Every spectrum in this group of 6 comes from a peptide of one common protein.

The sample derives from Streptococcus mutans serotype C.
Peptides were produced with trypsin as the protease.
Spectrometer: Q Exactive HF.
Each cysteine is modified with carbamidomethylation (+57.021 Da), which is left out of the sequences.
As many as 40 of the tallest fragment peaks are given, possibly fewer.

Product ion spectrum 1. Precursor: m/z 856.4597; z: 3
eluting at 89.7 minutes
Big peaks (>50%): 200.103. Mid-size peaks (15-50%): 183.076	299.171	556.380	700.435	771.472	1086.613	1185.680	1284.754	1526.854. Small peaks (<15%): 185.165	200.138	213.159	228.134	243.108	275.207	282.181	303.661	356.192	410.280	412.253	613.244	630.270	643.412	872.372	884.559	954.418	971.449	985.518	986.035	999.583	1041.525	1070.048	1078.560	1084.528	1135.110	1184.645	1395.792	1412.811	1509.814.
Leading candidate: AQVIGETDNLNQVVSDIAGSPAIKK
ID confidence: 0.99
Ions assigned:
mz,ion
275.21,y2
556.38,y5
643.41,y6
700.44,y7
771.47,y8
884.56,y9
999.58,y10
1086.61,y11
1185.68,y12
1284.75,y13
1412.81,y14
1526.85,y15
1078.56,y21++
1135.11,y22++
1184.65,y23++
200.10,b2
299.17,b3
412.25,b4
1041.53,b10
1395.79,y14-NH3
1509.81,y15-NH3
1070.05,y21-NH3++
183.08,b2-NH3
185.17,int. VI-CO
200.14,int. QV-CO
213.16,int. VI
228.13,int. QV
243.11,int. NQ
282.18,int. PAI
356.19,int. LNQ

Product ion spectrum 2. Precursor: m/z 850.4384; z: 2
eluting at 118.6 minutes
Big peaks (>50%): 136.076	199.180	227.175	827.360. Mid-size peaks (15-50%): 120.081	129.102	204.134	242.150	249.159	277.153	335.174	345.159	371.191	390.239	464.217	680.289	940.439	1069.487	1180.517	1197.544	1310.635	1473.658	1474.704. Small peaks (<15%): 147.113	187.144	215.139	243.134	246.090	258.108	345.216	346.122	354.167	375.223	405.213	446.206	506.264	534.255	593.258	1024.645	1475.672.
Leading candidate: ILYLQEIFSEEMGK
ID confidence: 0.99
Ions assigned:
mz,ion
147.11,y1
204.13,y2
335.17,y3
464.22,y4
593.26,y5
680.29,y6
827.36,y7
940.44,y8
1069.49,y9
1197.54,y10
1310.64,y11
227.18,b2
390.24,b3
129.10,y1-H2O
446.21,y4-H2O
1180.52,y10-NH3
199.18,a2
215.14,int. EI-CO
242.15,int. LQ
243.13,int. EI
249.16,int. LY-CO
258.11,int. QE
277.15,int. LY
346.12,int. SEE
371.19,int. LQE
405.21,int. YLQ
534.26,int. YLQE
120.08,imm. F
136.08,imm. Y

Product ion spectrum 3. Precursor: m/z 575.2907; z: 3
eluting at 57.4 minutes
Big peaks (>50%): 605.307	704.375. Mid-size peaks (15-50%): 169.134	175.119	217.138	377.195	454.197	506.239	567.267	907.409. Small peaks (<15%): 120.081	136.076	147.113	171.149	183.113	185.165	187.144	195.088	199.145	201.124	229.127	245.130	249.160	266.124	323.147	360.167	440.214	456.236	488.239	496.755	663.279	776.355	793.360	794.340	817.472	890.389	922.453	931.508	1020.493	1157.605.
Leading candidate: IMGHQPENIVVEMAR
ID confidence: 0.99
Ions assigned:
mz,ion
175.12,y1
377.20,y3
506.24,y4
605.31,y5
704.38,y6
817.47,y7
931.51,y8
1157.61,y10
245.13,b2
567.27,b5
793.36,b7
907.41,b8
1020.49,b9
229.13,y2-NH3
360.17,y3-NH3
890.39,b8-NH3
217.14,a2
171.15,int. VV-CO
195.09,int. GH
199.15,int. VV
266.12,int. HQ
323.15,int. GHQ

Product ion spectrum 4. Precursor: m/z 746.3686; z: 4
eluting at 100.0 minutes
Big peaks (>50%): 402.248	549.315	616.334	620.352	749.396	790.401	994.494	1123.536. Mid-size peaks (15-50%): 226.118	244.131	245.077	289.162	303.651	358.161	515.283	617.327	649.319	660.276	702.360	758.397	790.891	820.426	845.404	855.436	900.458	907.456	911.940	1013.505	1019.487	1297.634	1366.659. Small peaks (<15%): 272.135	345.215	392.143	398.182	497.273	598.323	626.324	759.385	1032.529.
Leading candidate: SADKITPWNFDEIVDKESSAEAFINR
ID confidence: 0.99
Ions assigned:
mz,ion
289.16,y2
402.25,y3
549.32,y4
620.35,y5
749.40,y6
820.43,y7
907.46,y8
994.49,y9
1123.54,y10
626.32,y11++
1366.66,y12
911.94,y16++
515.28,b5
616.33,b6
1013.51,b9
272.14,y2-NH3
497.27,b5-H2O
598.32,b6-H2O
244.13,int. DK
245.08,int. DE
358.16,int. DEI
392.14,int. FDE
398.18,int. PWN
660.28,int. PWNFD

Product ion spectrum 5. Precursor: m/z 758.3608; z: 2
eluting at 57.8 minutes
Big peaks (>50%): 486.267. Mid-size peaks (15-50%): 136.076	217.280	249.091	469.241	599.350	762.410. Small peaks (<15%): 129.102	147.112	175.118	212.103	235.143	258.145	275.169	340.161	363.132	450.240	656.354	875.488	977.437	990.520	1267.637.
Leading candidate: M[Oxidation]TNYDLYLPNQK
ID confidence: 0.99
Ions assigned:
mz,ion
147.11,y1
275.17,y2
486.27,y4
599.35,y5
762.41,y6
875.49,y7
990.52,y8
1267.64,y10
249.09,b2
363.13,b3
129.10,y1-H2O
258.15,y2-NH3
469.24,y4-NH3
212.10,int. PN
340.16,int. PNQ
136.08,imm. Y

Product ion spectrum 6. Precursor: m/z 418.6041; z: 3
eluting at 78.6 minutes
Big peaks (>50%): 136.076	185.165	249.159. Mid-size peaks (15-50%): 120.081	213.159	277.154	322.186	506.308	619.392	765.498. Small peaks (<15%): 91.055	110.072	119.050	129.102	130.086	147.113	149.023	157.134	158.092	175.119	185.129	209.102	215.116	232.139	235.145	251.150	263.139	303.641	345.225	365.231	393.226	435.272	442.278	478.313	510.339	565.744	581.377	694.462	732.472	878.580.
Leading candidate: LVYLALAHIIK
ID confidence: 0.99
Ions assigned:
mz,ion
147.11,y1
510.34,y4
581.38,y5
694.46,y6
765.50,y7
878.58,y8
213.16,b2
129.10,y1-H2O
130.09,y1-NH3
185.17,a2
157.13,int. LA-CO
185.13,int. LA
209.10,int. AH
235.15,int. VY-CO
249.16,int. YL-CO
251.15,int. HI
263.14,int. VY
277.15,int. YL
322.19,int. LAH
393.23,int. ALAH
435.27,int. LAHI
110.07,imm. H
136.08,imm. Y

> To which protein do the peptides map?
CRISPR-associated endonuclease Cas9 (cas9, Q8DTE3).

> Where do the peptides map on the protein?
ILYLQEIFSEEMGK (79-92), LVYLALAHIIK (153-163), SADKITPWNFDEIVDKESSAEAFINR (469-494), MTNYDLYLPNQK (495-506), AQVIGETDNLNQVVSDIAGSPAIKK (712-736), IMGHQPENIVVEMAR (751-765).

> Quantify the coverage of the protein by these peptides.
103/1345 residues (8%).